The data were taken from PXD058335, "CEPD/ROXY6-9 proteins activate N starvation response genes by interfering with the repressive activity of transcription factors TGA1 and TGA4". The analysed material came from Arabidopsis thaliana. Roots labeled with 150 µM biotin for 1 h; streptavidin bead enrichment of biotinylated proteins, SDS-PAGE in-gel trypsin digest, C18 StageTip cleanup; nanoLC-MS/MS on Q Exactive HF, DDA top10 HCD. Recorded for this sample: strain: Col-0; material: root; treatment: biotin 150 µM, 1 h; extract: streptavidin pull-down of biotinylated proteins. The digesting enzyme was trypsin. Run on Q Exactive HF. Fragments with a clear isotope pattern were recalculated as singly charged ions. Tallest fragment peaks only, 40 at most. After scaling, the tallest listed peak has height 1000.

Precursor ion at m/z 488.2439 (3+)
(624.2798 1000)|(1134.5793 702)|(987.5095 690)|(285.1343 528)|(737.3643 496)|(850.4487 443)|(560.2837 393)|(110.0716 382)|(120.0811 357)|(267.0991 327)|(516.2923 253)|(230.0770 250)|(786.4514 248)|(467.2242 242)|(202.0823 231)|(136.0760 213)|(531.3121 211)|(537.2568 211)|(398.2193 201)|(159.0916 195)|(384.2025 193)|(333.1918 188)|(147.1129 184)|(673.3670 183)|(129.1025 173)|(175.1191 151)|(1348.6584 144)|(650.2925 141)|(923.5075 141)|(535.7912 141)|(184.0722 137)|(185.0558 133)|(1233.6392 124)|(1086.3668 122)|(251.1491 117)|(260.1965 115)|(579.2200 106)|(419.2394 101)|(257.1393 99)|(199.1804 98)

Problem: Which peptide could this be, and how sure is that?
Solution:
  NDVFHLLSGM(ox)WK, probability 99%

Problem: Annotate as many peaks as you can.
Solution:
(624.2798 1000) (y5)|(1134.5793 702) (y9)|(987.5095 690) (y8)|(285.1343 528) (internal-FH)|(737.3643 496) (y6)|(850.4487 443) (y7)|(560.2837 393) (y5-64)|(110.0716 382) (H immonium)|(120.0811 357) (F immonium)|(267.0991 327) (?)|(516.2923 253) (?)|(230.0770 250) (b2)|(786.4514 248) (y7-64)|(467.2242 242) (?)|(202.0823 231) (a2)|(136.0760 213) (?)|(531.3121 211) (?)|(537.2568 211) (?)|(398.2193 201) (internal-FHL)|(159.0916 195) (W immonium)|(384.2025 193) (internal-VFH)|(333.1918 188) (y2)|(147.1129 184) (y1)|(673.3670 183) (y6-64)|(129.1025 173) (y1-18)|(175.1191 151) (?)|(1348.6584 144) (?)|(650.2925 141) (b11-17^2+)|(923.5075 141) (y8-64)|(535.7912 141) (?)|(184.0722 137) (?)|(185.0558 133) (?)|(1233.6392 124) (y10)|(1086.3668 122) (?)|(251.1491 117) (internal-HL)|(260.1965 115) (?)|(579.2200 106) (?)|(419.2394 101) (?)|(257.1393 99) (internal-FH-28)|(199.1804 98) (?)

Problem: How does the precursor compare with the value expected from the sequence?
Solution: With a calculated m/z of 488.2431, the error comes to +1.6 ppm.